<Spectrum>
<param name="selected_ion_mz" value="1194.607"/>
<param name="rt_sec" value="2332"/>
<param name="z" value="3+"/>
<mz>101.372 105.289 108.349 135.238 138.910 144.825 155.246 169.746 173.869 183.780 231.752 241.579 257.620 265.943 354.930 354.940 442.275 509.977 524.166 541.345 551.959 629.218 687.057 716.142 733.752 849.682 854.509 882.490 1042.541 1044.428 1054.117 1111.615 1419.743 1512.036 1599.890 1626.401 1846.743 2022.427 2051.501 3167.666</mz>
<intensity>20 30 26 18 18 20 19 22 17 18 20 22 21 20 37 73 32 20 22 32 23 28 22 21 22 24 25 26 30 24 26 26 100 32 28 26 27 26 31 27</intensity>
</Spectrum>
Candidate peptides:
#1 (tmtpro)-HVIAEQEVM(ox)ETNQVESIEPSENETSK(tmtpro) - 60%
Neutral mass: 3580.799 Da
Peak identities: 1419.743 y10-H2O, 541.345 b2, 442.275 b1, 882.490 y5, 1111.615 b7, 854.509 b5

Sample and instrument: The sample analysed here came from Mus musculus. Recorded for this sample: run type: fraction series; material: white adipose tissue; fraction: basic pH reverse phase fraction 12. Proteolysis: trypsin. Mass spectrometer: Q Exactive HF. Fragmentation method: HCD.